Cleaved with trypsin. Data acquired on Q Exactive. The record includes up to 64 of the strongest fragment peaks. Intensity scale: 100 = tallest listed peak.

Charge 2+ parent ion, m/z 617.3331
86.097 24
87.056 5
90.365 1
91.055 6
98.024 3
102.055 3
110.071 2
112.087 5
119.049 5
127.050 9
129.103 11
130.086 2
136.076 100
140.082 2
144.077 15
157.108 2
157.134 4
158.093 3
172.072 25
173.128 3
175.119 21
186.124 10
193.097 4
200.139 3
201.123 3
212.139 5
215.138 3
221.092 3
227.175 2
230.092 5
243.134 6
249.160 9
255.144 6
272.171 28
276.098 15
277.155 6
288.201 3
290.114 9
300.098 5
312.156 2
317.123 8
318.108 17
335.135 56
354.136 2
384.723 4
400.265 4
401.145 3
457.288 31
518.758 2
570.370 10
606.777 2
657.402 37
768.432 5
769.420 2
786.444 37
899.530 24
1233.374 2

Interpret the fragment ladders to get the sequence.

Since the precursor at m/z 617.3331 has charge 2+, its neutral mass is 1232.652 Da.

y series | from C-terminus | start H2O + H+ (19.018):
y1 175.119: +156.101 = R
y2 272.171: +97.052 = P
y3 400.265: +128.094 = K
y4 457.288: +57.023 = G
y5 570.370: +113.082 = L/I
y6 657.402: +87.032 = S
y7 786.444: +129.042 = E
y8 899.530: +113.086 = L/I
From the end of the y ladder to the whole peptide (MH+): 334.13 = an unresolved gap

b fragments, read from the N-terminus, starting with one proton (1.007):
b2 172.072: +171.065 = a gap, perhaps G + N
b3 335.135: +163.063 = Y

The steps fix (171.065 Da)YLESLGKPR, where a mass stands for residues that they leave open. Read L as L or I.

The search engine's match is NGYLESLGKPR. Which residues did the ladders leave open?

NG accounts for the 171.065 gap (calc. 171.064).
Whole peptide: calculated 1232.651 Da, measured 1232.652.

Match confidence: confident
Fragment matches: 136.08 = imm(Y) | 335.14 = b3 | 657.40 = y6 | 786.44 = y7 | 457.29 = y4 | 272.17 = y2 | 172.07 = b2 | 86.10 = imm(L/I) | 899.53 = y8 | 175.12 = y1 | 318.11 = b3-NH3 | 144.08 = a2 | 186.12 = int. GK | 570.37 = y5 | 249.16 = int. YL-CO | 317.12 = b3-H2O | 243.13 = int. LE | 277.16 = int. YL | 255.14 = y2-NH3 | 112.09 = imm(R-NH3) | 87.06 = a1 | 768.43 = y7-H2O | 400.27 = y3 | 384.72 = y7-H2O++ | 193.10 = int. GY-CO | 173.13 = int. SL-CO | 215.14 = int. LE-CO | 102.06 = imm(E) | 221.09 = int. GY | 201.12 = int. SL | 158.09 = y1-NH3 | 769.42 = y7-NH3 | 157.11 = y1-H2O